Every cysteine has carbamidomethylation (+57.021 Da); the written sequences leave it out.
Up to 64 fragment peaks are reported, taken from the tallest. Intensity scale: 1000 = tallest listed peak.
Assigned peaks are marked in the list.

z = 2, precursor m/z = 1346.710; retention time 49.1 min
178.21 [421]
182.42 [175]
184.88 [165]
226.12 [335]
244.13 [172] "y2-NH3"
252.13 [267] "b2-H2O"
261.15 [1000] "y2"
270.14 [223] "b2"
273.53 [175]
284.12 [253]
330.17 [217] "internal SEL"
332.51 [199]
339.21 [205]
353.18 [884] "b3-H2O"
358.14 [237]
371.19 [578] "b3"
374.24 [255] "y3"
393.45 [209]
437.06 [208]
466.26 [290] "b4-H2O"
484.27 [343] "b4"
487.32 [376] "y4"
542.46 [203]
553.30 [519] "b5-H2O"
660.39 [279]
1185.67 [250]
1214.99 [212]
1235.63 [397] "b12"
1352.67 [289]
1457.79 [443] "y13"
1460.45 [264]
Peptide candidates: {"[Acetyl]-LNTLSLGNSGVHPSVINLMSELINK": "tentative, 40%"}

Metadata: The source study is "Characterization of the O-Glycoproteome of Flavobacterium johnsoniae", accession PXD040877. Organism: Flavobacterium johnsoniae UW101. Experimental condition: strain: UW101; material: soluble fraction; extract: SDS-PAGE gel bands, trypsin digest. Proteolysis: trypsin. Note that the instrument was Orbitrap Fusion Lumos.